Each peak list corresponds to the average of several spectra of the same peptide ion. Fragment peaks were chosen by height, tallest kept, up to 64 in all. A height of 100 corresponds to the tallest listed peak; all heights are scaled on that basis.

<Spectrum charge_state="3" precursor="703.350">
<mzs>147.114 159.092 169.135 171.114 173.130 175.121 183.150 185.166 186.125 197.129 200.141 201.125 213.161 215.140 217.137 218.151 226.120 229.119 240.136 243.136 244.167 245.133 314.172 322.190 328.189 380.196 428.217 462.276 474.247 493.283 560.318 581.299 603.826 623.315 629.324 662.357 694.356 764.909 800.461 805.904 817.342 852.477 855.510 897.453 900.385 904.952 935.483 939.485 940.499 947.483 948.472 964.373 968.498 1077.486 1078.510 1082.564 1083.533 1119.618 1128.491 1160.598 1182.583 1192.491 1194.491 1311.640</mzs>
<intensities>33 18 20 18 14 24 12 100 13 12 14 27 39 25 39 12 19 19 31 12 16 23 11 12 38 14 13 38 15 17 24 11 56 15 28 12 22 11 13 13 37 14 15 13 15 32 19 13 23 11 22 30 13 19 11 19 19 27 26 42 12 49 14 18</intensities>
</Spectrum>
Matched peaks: 147.114 (y1 +K) | 581.299 (y5) | 897.453 (y8 +GKM) | 968.498 (y9 +A) | 1083.533 (y10 +D) | 1182.583 (y11 +V) | 1311.640 (y12 +E) | 805.904 (y14++ +WL) | 904.952 (y16++ +PT) | 159.092 (imm(W))
Candidate: EK(+42.01)PTWLEVDAGKMEGTFK
Match confidence: fairly confident, 85%
Runners-up: (+42.01)-EKPTWLEVDAGKMEGTFK (doubtful, 5%)
PTMs: acetylation on K2; Chemical formula: C95H146N22O30S; Protein match: Small ribosomal subunit protein uS4 (rpsD, P0A7V8); Taxon: Escherichia coli; Stretches of unproven order: E1-K2, P3-T4, W5-L6, G11-M13, E14-F17

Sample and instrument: Sample species: Escherichia coli. Dissociation method: HCD.